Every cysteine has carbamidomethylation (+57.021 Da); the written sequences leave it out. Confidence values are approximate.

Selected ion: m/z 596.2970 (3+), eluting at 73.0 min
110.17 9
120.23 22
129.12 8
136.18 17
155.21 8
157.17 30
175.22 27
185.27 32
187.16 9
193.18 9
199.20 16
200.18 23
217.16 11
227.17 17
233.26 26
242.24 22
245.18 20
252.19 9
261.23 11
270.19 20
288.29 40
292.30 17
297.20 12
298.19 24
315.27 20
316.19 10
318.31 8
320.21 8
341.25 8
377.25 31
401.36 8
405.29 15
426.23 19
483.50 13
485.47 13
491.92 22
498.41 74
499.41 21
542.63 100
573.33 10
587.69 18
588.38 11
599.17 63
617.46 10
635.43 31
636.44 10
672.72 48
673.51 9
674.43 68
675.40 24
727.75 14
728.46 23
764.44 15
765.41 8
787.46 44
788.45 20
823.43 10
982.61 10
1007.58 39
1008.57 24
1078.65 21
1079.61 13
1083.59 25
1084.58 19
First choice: EDAQFITW(diox)EHPLIR [90%]
Modified residues: dioxidation on W8; Elemental formula: C81H119N21O25; Monoisotopic mass: 1785.8686 Da; Precursor mass error: +0.3 ppm; Intensity explained: 55%; Bonds covered: 11 of 13; Precursor neutral mass: 1785.869 Da; Stretches of unproven order: E1-D2, A3-Q4
Fragment assignments:
110.17	immonium H
120.23	immonium F
157.17	y1-H2O
175.22	y1
217.16	a2
227.17	b2-H2O
245.18	b2
288.29	y2
298.19	b3-H2O
318.31	y5++
401.36	y3
426.23	b4-H2O
491.92	y7++
498.41	y4
499.41	y4 13C
542.63	y8++
573.33	b5-H2O
599.17	y9++
617.46	y5-H2O
635.43	y5
636.44	y5 13C
672.72	y10++
764.44	y6
765.41	y6 13C
787.46	b7-H2O
788.45	b7-H2O 13C
982.61	y7
1083.59	y8
1084.58	y8 13C

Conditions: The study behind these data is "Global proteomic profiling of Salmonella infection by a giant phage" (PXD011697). The sample derives from Salmonella phage SPN3US. Experimental condition: material: cells; medium: M9CA medium with glucose. Proteins were subjected to digestion with trypsin. Data acquired on Orbitrap Fusion Lumos. Fragment masses are of low resolution, good to about 0.5 m/z.